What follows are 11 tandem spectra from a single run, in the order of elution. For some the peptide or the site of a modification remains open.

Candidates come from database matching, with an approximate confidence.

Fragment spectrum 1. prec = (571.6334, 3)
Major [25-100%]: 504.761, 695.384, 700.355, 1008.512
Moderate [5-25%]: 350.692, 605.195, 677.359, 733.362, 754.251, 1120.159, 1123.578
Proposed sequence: ILSYLDPSEPK(cam)HEK, 20% or ILSYLDPSEPKH(cam)EK, 15% or anything else, 65%
Observed mass: 1711.878 Da
Identified fragments for the first candidate: 695.384 -> y5, 1008.512 -> y8, 504.761 -> y8++, 700.355 -> y11++, 733.362 -> int(PSEPK(cam)H)

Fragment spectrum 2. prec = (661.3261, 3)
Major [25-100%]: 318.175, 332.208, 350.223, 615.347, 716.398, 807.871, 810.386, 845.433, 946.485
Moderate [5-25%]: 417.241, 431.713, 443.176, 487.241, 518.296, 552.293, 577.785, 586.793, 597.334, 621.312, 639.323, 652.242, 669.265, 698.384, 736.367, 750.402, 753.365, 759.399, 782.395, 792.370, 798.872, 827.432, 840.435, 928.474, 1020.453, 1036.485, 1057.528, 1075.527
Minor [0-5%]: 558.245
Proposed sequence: HVLW(ox)SNGPETETPTVGNK, 75% or anything else, 25%
Observed mass: 1980.956 Da
Identified fragments: 318.175 -> y3, 417.241 -> y4, 518.296 -> y5, 615.347 -> y6, 716.398 -> y7, 845.433 -> y8, 946.485 -> y9, 1075.527 -> y10, 586.793 -> y11++, 350.223 -> b3, 552.293 -> b4, 639.323 -> b5, 753.365 -> b6, 810.386 -> b7, 1036.485 -> b9, 597.334 -> y6-H2O, 698.384 -> y7-H2O, 827.432 -> y8-H2O, 928.474 -> y9-H2O, 1057.528 -> y10-H2O, 577.785 -> y11-H2O++, 807.871 -> y15-H2O++, 332.208 -> b3-H2O, 621.312 -> b5-H2O, 792.370 -> b7-H2O, 782.395 -> a7, 558.245 -> int(PETET)

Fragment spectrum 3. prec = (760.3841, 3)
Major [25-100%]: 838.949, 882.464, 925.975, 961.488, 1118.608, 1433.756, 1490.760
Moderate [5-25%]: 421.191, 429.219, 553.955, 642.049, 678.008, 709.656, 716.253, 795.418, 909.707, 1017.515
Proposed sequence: ASAQASSSVGESVAQTSEKDVLK, 90%
Modifications: none
Intensity explained: 76%
Protein's organism: Arabidopsis thaliana
Observed mass: 2278.130 Da
Termini: one end was not made by the enzyme
Identified fragments: 1118.608 -> y10, 1433.756 -> y13, 1490.760 -> y14, 795.418 -> y15++, 838.949 -> y16++, 882.464 -> y17++, 925.975 -> y18++, 961.488 -> y19++

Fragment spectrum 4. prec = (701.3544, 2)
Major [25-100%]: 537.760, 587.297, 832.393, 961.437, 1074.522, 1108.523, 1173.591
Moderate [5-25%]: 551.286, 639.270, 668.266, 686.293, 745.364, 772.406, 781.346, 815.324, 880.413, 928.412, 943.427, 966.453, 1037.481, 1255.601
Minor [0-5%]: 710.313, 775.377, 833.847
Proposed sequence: DLVIESH(cam)DAAFK, 75% or anything else, 25%
Observed mass: 1400.694 Da
Identified fragments: 551.286 -> y5, 745.364 -> y6, 832.393 -> y7, 961.437 -> y8, 1074.522 -> y9, 537.760 -> y9++, 1173.591 -> y10, 587.297 -> y10++, 966.453 -> b8, 1037.481 -> b9, 1108.523 -> b10, 1255.601 -> b11, 943.427 -> y8-H2O

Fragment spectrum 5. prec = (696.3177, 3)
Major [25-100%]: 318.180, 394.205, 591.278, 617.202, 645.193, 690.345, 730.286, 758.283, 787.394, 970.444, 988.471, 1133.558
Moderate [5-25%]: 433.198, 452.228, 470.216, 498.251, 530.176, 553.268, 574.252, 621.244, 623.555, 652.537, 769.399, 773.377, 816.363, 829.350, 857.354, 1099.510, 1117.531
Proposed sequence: MNM(ox)LDLVLEGGSPVGTDNGK with an aluminium ion in place of three protons (+23.958 Da) (unlocalised), 55% or M(ox)NMLDLVLEGGSPVGTDNGK with an aluminium ion in place of three protons (+23.958 Da); the site is not settled, 35%
Observed mass: 2085.931 Da
Identified fragments for the first candidate: 318.180 -> y3, 433.198 -> y4, 591.278 -> y6, 690.345 -> y7, 787.394 -> y8, 394.205 -> y8++, 988.471 -> y11, 1117.531 -> y12, 645.193 -> b5, 758.283 -> b6, 857.354 -> b7, 970.444 -> b8, 574.252 -> y6-NH3, 769.399 -> y8-H2O, 1099.510 -> y12-H2O, 617.202 -> a5, 730.286 -> a6

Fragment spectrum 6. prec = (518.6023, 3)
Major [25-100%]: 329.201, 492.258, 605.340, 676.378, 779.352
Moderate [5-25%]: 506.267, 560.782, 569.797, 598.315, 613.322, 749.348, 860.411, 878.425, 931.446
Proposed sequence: QSLSPLEVALYGPR with an aluminium ion in place of three protons (+23.958 Da) (unlocalised), 40% or anything else, 60%
Observed mass: 1552.785 Da
Identified fragments: 492.258 -> y4, 605.340 -> y5, 676.378 -> y6, 569.797 -> y10++, 779.352 -> b7, 878.425 -> b8, 860.411 -> b8-H2O, 931.446 -> b9-H2O

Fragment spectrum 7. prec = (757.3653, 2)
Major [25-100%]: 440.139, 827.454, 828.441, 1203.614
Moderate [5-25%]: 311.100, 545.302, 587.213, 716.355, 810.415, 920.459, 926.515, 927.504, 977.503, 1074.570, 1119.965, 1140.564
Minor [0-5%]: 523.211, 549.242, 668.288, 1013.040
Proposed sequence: M(ox)YEFVPWN(deam)GVVR, 80% or anything else, 20%
Observed mass: 1512.716 Da
Identified fragments: 545.302 -> y5, 828.441 -> y7, 927.504 -> y8, 1074.570 -> y9, 1203.614 -> y10, 587.213 -> b4

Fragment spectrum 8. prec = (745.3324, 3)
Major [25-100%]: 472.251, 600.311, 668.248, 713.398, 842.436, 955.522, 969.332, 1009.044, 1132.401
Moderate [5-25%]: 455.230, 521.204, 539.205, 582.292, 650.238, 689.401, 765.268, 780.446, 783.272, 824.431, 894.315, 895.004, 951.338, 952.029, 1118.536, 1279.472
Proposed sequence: ASNLEEDEGYFLELQPAER plus an aluminium ion in place of three protons (+23.958 Da), site not determined, 90%
Observed mass: 2232.975 Da
Identified fragments: 472.251 -> y4, 600.311 -> y5, 713.398 -> y6, 842.436 -> y7, 955.522 -> y8, 539.205 -> b5, 668.248 -> b6, 783.272 -> b7, 969.332 -> b9, 1132.401 -> b10, 1279.472 -> b11, 455.230 -> y4-NH3, 824.431 -> y7-H2O, 650.238 -> b6-H2O, 765.268 -> b7-H2O, 894.315 -> b8-H2O

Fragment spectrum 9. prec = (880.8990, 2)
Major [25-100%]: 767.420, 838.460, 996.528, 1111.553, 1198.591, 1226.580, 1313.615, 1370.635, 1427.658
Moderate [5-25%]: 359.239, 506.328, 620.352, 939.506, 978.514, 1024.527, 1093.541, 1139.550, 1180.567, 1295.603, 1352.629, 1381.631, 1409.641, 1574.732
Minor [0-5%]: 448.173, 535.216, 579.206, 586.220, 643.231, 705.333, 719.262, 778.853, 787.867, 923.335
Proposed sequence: ADFGGSS(fo)DGTAFNFLAR, 80% or ADFGGS(fo)SDGTAFNFLAR, 10%
Observed mass: 1759.783 Da
Identified fragments for the first candidate: 359.239 -> y3, 620.352 -> y5, 767.420 -> y6, 838.460 -> y7, 939.506 -> y8, 996.528 -> y9, 1111.553 -> y10, 1226.580 -> y11, 1313.615 -> y12, 1370.635 -> y13, 1427.658 -> y14, 1574.732 -> y15, 787.867 -> y15++, 535.216 -> b6, 923.335 -> b10, 978.514 -> y9-H2O, 1093.541 -> y10-H2O, 1295.603 -> y12-H2O, 1352.629 -> y13-H2O, 1409.641 -> y14-H2O, 705.333 -> y14-H2O++

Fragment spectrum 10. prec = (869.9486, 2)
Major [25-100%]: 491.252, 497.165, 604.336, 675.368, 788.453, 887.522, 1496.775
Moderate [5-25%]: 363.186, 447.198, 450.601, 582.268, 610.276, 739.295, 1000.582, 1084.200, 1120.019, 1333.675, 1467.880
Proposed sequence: IEYDW(diox)LVLALGAESK, 85% or anything else, 15%
Modifications: dioxidation on W5
Intensity explained: 81%
Observed mass: 1737.883 Da
Identified fragments: 363.186 -> y3, 491.252 -> y5, 604.336 -> y6, 675.368 -> y7, 788.453 -> y8, 887.522 -> y9, 1333.675 -> y12, 1496.775 -> y13, 739.295 -> b5, 497.165 -> int(YDW(diox))

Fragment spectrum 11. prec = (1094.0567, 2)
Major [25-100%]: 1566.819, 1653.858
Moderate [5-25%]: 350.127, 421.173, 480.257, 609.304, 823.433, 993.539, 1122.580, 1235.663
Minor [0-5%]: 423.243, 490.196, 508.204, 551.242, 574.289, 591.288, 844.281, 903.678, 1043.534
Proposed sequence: YDAAISPSFIEGLTLEGPIGH, 99%
Modifications: none
Intensity explained: 86%
Observed mass: 2186.099 Da
Termini: one end was not made by the enzyme
Identified fragments: 480.257 -> y5, 609.304 -> y6, 823.433 -> y8, 993.539 -> y10, 1122.580 -> y11, 1235.663 -> y12, 1566.819 -> y15, 1653.858 -> y16, 421.173 -> b4, 591.288 -> y6-H2O, 574.289 -> int(PSFIE)

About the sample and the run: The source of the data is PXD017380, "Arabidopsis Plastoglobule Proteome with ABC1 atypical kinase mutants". Sampled organism(s): Arabidopsis thaliana. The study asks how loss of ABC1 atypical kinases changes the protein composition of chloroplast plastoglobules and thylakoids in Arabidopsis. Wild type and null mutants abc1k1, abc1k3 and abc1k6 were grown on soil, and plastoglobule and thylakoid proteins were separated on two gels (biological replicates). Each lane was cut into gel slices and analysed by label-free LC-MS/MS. Recorded for this sample: strain: Col-0; time: 2.5 weeks growth; medium: soil, 16 hour photoperiod. Protease used: trypsin. Mass spectrometer used: Q Exactive.